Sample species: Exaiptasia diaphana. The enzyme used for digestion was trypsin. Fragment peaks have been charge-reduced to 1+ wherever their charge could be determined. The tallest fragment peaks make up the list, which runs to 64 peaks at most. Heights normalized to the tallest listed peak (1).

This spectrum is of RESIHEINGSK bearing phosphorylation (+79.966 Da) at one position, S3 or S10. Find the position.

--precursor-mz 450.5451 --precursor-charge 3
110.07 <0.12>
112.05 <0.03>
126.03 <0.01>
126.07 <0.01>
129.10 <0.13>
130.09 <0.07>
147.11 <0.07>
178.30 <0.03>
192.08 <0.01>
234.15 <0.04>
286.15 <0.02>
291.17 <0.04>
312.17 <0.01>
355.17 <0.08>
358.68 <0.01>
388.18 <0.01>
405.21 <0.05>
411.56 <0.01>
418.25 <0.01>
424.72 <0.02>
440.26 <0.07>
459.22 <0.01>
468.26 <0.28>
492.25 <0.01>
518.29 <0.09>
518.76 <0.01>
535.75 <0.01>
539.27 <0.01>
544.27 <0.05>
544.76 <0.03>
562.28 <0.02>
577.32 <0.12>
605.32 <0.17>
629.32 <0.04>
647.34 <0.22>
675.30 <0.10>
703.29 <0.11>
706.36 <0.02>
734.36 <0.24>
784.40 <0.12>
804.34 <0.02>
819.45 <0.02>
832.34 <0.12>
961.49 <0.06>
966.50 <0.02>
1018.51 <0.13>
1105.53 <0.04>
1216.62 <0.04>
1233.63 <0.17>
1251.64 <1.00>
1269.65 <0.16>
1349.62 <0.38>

There is a fit between y6 at 647.34, y7 at 784.40 and b6 at 832.34 and S3, and none between y6 at 647.34, y7 at 784.40 and b6 at 832.34 and S10. The location is S3: RES(ph)IHEINGSK.

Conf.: 0.99
Peak annotations: 147.11 y1 +K, 234.15 y2 +S, 291.17 y3 +G, 405.21 y4 +N, 518.29 y5 +I, 647.34 y6 +E, 784.40 y7 +H, 286.15 b2 +RE, 703.29 b5 +S(ph)IH, 832.34 b6 +E, 129.10 y1-18, 130.09 y1-17, 388.18 y4-17, 629.32 y6-18, 966.50 y9-98, 355.17 b3-98, 468.26 b4-98, 605.32 b5-98, 734.36 b6-98, 961.49 b8-98, 1018.51 b9-98, 1105.53 b10-98, 675.30 a5, 804.34 a6, 1349.62 p, 110.07 immonium H